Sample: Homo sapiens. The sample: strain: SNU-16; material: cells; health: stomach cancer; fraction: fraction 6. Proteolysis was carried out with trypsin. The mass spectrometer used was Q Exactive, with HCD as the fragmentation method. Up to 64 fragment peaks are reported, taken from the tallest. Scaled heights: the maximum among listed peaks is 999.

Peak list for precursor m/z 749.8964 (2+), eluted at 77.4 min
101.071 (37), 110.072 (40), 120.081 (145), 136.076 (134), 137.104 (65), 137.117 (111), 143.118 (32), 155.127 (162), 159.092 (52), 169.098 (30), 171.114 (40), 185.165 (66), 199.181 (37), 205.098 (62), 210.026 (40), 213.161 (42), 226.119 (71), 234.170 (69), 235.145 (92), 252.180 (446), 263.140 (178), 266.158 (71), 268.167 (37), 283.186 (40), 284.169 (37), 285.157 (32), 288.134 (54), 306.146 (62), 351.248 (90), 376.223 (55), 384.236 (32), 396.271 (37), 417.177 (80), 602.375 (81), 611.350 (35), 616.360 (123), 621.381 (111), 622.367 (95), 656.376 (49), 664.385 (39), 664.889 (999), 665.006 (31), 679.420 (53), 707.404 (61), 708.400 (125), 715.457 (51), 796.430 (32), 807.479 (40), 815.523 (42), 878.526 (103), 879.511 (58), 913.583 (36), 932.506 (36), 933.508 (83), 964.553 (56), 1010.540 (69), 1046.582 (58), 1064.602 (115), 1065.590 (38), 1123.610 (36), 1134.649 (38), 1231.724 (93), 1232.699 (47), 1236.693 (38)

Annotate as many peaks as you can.
immonium Q at 101.071, immonium F at 120.081, y1-H2O at 137.117, y1 at 155.127, immonium W at 159.092, b2 at 205.098, y2-H2O at 234.170, y2 at 252.180, b3-H2O at 288.134, b3 at 306.146, y3 at 351.248, b4-H2O at 417.177, y6 at 679.420, y7 at 807.479, y8 at 878.526, y9-H2O at 1046.582, y9 at 1064.602

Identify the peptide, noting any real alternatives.
FGTEWAQNTIVPK[+8.0142]
P(correct): 99%
Competing matches: nothing close